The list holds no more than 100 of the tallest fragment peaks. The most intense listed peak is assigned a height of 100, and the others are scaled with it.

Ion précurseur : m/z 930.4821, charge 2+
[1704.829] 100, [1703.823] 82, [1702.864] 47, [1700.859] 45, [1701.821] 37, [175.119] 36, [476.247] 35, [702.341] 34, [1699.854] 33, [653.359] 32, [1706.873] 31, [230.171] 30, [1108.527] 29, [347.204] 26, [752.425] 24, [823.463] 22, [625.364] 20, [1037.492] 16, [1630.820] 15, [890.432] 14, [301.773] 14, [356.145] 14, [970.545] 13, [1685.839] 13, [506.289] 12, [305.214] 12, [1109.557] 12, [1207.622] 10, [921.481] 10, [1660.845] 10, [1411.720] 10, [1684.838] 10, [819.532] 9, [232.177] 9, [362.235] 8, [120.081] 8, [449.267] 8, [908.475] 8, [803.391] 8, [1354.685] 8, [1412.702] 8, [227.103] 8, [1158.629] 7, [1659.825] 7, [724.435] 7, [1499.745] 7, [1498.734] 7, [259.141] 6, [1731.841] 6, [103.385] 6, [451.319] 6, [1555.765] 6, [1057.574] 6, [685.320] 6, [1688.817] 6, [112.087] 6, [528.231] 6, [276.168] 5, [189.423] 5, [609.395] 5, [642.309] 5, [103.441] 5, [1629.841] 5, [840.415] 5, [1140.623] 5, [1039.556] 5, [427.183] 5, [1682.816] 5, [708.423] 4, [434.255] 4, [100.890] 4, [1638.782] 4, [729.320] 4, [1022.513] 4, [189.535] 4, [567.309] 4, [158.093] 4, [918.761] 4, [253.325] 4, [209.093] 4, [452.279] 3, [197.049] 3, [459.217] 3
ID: [TMTpro]-GSGFVAFSTPEEATR, probability 99%
Chemical formula: C76[13C]7H127N19[15N]2O27; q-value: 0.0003; Measured neutral mass: 1858.950 Da; Stretches of unproven order: P10-E11
Ion assignments: Imm-R-NH3 = 112.087; Imm-F = 120.081; y1-NH3+ = 158.093; y1+ = 175.119; y2-NH3+ = 259.141; y2+ = 276.168; whole tag = 305.214; y3+ = 347.204; internal PEE = 356.145; b1+ = 362.235; internal PEEA = 427.183; b2+ = 449.267; y4-NH3+ = 459.217; y4+ = 476.247; b3+ = 506.289; internal PEEAT = 528.231; a4+ = 625.364; b4+ = 653.359; y6-NH3+ = 685.320; y6+ = 702.341; a5+ = 724.435; b5+ = 752.425; y7+ = 803.391; b6+ = 823.463; y8+ = 890.432; prec-H2O++ = 921.481; b7+ = 970.545; y9+ = 1037.492; b8-H2O+ = 1039.556; b8+ = 1057.574; y10+ = 1108.527; b9+ = 1158.629; y12+ = 1354.685; y14+ = 1498.734; y14+ iso1 = 1499.745; b14+ = 1685.839

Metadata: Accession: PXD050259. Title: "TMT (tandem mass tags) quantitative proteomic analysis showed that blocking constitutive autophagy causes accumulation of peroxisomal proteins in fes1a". Taxon: Arabidopsis thaliana. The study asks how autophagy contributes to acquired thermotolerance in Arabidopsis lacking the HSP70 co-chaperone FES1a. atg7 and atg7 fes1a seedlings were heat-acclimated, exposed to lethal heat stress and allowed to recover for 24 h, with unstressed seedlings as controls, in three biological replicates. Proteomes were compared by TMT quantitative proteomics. Sample conditions: material: seedlings; medium: MS solid medium. Digestion enzyme: trypsin. The mass spectrometer used was Q Exactive HF, with HCD as the fragmentation method.